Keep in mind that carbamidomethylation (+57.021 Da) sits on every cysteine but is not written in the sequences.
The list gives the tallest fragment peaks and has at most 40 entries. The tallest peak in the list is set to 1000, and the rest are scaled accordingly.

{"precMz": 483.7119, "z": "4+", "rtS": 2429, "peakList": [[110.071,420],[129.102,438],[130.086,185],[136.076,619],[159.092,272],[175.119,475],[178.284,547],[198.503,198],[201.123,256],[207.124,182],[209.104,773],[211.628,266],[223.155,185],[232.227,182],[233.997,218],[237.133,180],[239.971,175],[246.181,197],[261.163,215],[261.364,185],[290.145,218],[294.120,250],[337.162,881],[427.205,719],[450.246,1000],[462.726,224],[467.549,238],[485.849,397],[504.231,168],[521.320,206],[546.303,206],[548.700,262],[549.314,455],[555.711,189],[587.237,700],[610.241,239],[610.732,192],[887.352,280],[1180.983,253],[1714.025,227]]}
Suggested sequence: AHQLVM[Oxidation]EGYNWCHDR, 99%
PTMs: oxidation on M6
Chemical formula: C82H118N26O25S2
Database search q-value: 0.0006
Precursor neutral mass: 1930.818 Da
Stretches of unproven order: A1-H2, M6-Y9, N10-W11
Fragment assignments: [(110.07, "imm H"), (136.08, "imm Y"), (159.09, "imm W"), (175.12, "y1"), (209.10, "b2"), (290.15, "y2"), (294.12, "y4(2+)"), (337.16, "b3"), (427.21, "y3"), (450.25, "b4"), (521.32, "a5"), (549.31, "b5"), (587.24, "y4"), (887.35, "y6")]

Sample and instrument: The sample under study is from Homo sapiens. Sample details: run type: fraction series; material: purified dynactin complex from brain; treatment: BS3 crosslinking; dose: 1.5 mM BS3; time: 2 hours crosslinking at 4 °C; extract: strong cation exchange crosslink enrichment; fraction: SCX fractions 22-23. Protease used: trypsin. Mass spectrometer: Orbitrap Fusion Lumos.